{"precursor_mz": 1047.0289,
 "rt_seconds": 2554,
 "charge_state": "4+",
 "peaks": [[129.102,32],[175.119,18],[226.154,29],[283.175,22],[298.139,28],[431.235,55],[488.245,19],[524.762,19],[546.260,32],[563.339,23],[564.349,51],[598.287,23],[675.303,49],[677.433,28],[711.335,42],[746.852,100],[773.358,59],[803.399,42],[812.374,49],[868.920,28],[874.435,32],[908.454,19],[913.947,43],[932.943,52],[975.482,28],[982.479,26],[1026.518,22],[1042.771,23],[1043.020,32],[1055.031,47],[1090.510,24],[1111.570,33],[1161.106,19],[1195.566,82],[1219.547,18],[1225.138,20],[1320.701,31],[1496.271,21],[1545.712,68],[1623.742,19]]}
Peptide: ARVHVSEEGTEPEAMLQVLGPKPALPAGTEDTAKEDAANR, 99%
Molecular formula: C177H290N52O63S
Theoretical neutral mass: 4184.0808 Da
Mass error: +1.4 ppm
Backbone bonds with an ion: 22 of 39
Protein's organism: Homo sapiens
Measured neutral mass: 4184.086 Da
Peak assignments:
175.119: y1
226.154: PK internal
283.175: GPK internal
298.139: PEA internal
431.235: y4
488.245: y9++
524.762: b10-H2O++
546.260: y5
563.339: b5
598.287: b11++
675.303: y6
711.335: b13++
746.852: b14++
773.358: y15++
803.399: y7
812.374: b15++
868.920: b16++
874.435: y8
908.454: b8
913.947: y18++
932.943: b17++
975.482: y9
982.479: b18++
1026.518: y20++
1042.771: prec-NH3++++
1043.020: prec-NH3++++ iso1
1055.031: y21++
1090.510: y10
1111.570: y22++
1161.106: y23++
1195.566: b11
1219.547: y11
1225.138: y24++
1320.701: b25++
1545.712: y15
1623.742: b15

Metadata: Sample origin: Homo sapiens. Sample details: clinical group: histologically normal; time: fetal; material: heart; extract: basic reversed-phase peptide fractionation; method: basic reversed-phase fractionation, LTQ Orbitrap Elite; fraction: 04. Peptides were generated by digestion with trypsin. Ion dissociation was performed by HCD.